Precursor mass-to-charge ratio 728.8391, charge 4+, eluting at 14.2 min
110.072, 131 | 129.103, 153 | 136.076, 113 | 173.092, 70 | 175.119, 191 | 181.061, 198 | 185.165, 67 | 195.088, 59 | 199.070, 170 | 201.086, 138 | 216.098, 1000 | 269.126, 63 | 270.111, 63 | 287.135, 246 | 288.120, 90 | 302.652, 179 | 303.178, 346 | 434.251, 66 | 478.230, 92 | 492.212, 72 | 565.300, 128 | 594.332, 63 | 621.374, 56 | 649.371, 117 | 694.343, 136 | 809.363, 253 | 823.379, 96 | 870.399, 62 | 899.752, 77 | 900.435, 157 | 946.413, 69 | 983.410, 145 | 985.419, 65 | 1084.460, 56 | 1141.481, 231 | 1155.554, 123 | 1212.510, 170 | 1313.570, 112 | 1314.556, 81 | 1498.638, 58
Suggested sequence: SQAETGEIKGHYLNATAGTC[+57.0215]EEMMKR (very strong, 99%)
Chemical formula: C119H194N36O43S3
Calculated mass: 2911.3263 Da
Backbone bonds with an ion: 13 of 25
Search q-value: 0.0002
Residues the ladder does not order: S1-Q2, E4-L13, N14-A15, M24-K25
Fragment ions: 216.10 -> b(2), 287.14 -> b(3), 1141.48 -> y(9), 175.12 -> y(1), 1212.51 -> y(10), 199.07 -> b(2)-NH3, 983.41 -> y(7), 201.09 -> internal AE, 694.34 -> y(5), 110.07 -> imm. H, 565.30 -> y(4), 136.08 -> imm. Y, 1313.57 -> y(11), 823.38 -> y(6), 288.12 -> internal ETG, 899.75 -> y(24)(3+), 492.21 -> y(7)(2+), 173.09 -> internal AT, 434.25 -> y(3), 269.13 -> b(3)-H2O, 270.11 -> b(3)-NH3, 195.09 -> internal GH, 1498.64 -> y(13), 1084.46 -> y(8)

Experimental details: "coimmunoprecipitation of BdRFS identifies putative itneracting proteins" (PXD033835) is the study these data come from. The biological source of the sample is Brachypodium distachyon. Recorded for this sample: material: leaf; health: healthy; extract: co-immunoprecipitation eluate, in-gel trypsin digest. Enzyme: trypsin. Run on Q Exactive HF, fragmented with HCD.